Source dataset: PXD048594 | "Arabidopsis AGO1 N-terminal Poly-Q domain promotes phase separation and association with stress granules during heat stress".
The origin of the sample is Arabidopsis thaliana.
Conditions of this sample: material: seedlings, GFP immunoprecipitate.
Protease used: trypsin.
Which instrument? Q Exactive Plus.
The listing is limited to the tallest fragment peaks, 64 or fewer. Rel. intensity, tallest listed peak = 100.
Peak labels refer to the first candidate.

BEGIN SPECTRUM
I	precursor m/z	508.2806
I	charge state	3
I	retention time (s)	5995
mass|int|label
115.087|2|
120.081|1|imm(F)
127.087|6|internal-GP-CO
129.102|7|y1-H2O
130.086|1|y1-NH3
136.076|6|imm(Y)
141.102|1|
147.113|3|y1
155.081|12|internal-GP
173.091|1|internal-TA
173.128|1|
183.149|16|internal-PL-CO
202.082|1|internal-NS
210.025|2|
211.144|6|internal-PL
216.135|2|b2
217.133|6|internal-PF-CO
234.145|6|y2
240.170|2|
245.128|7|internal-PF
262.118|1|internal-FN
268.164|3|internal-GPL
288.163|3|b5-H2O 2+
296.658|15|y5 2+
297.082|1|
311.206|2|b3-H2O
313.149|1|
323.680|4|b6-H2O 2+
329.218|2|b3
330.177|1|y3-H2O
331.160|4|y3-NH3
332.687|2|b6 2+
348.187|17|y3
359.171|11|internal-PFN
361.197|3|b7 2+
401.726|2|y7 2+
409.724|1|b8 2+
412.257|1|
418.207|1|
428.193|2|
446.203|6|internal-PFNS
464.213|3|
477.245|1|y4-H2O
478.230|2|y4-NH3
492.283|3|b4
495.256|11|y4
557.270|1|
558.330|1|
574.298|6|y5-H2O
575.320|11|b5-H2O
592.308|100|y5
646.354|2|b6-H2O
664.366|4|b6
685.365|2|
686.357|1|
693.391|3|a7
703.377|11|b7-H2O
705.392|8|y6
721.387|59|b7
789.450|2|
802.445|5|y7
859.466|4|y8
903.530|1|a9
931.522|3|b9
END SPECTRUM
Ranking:
#1 KSLYTAGPLPFNSK, 99%
Precursor error: +0.6 ppm
Cleavages seen: 11 of 13
Order not fixed by the main ion series: K1-S2, T5-A6